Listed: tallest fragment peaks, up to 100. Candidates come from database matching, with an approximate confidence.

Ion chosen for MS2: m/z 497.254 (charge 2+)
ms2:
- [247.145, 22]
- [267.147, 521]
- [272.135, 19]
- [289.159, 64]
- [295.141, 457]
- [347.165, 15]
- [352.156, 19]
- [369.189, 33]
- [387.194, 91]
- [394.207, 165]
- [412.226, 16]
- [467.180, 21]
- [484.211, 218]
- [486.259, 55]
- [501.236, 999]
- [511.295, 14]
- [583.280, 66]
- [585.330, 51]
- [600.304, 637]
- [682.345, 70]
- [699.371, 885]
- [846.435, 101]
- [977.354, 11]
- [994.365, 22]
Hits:
* FFVVPDRN (99%)
Modifications: none | Monoisotopic mass: 992.5080 Da | Intensity explained: 92% | Backbone bonds with an ion: 5 of 7 | Observed mass: 992.493 Da | Specificity: one end was not made by the enzyme | Order not fixed by the main ion series: P5-D6, R7-N8
Fragment assignments:
ion	m/z
y(4)	501.24
y(6)	699.37
y(5)	600.30
a(2)	267.15
b(2)	295.14
y(4)-17	484.21
b(3)	394.21
y(7)	846.44
y(6)-17	682.35
y(5)-17	583.28
y(2)	289.16
y(2)-17	272.14

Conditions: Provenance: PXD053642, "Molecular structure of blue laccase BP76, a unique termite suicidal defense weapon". The sample material stems from Neocapritermes taracua. Experimental condition: material: purified blue laccase BP76 protein; extract: LysC and trypsin digest. Protease: trypsin. Spectrometer: timsTOF SCP.